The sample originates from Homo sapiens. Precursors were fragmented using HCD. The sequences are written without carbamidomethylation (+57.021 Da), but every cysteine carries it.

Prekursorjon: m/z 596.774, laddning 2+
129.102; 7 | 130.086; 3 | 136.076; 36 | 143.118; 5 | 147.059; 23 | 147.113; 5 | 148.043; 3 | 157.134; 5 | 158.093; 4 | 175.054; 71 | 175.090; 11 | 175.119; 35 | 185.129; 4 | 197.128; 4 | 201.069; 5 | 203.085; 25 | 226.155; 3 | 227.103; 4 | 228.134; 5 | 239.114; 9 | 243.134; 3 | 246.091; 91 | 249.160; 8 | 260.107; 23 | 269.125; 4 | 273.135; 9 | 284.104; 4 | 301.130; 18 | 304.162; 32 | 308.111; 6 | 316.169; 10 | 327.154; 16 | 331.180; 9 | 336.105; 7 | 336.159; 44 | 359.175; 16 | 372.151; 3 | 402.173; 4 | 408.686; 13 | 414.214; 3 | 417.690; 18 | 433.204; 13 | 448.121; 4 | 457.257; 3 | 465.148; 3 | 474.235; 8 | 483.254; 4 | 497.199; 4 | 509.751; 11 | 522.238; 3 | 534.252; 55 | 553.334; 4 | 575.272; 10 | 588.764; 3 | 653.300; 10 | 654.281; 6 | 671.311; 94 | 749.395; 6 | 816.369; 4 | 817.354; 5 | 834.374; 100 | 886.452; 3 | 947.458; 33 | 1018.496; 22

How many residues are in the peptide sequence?
Residues: 9.

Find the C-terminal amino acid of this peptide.
Residue: arginine (R).

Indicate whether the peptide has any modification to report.
Yes. To report: carbamylation on the N-terminus.

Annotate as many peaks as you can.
[(136.076, "immonium Y"), (147.059, "a1"), (157.134, "internal AL-CO"), (158.093, "y1-NH3"), (175.054, "b1"), (175.119, "y1"), (185.129, "internal AL"), (239.114, "internal HT"), (246.091, "b2"), (273.135, "internal YH-CO"), (301.130, "internal YH"), (304.162, "y2"), (327.154, "y5-H2O^2+"), (331.180, "a3"), (336.159, "y5^2+"), (359.175, "b3"), (408.686, "y6-H2O^2+"), (414.214, "internal LYH"), (417.690, "y6^2+"), (433.204, "y3"), (474.235, "y7^2+"), (497.199, "internal HTEE"), (509.751, "y8^2+"), (522.238, "b4"), (534.252, "y4"), (653.300, "y5-H2O"), (654.281, "y5-NH3"), (671.311, "y5"), (816.369, "y6-H2O"), (817.354, "y6-NH3"), (834.374, "y6"), (947.458, "y7"), (1018.496, "y8")]

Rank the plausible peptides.
[Carbamyl]-MALYHTEER
Estimated probability: 0.99

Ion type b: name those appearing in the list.
b1, b2, b3 and b4.

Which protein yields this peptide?
Inorganic pyrophosphatase 2, mitochondrial (PPA2, Q9H2U2), residues 32 to 40.

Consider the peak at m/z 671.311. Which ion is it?
m/z 671.311: y5, the last 5 residues (HTEER), charge 1+.

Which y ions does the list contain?
y1, y2, y3, y4, y5, y6, y7 and y8.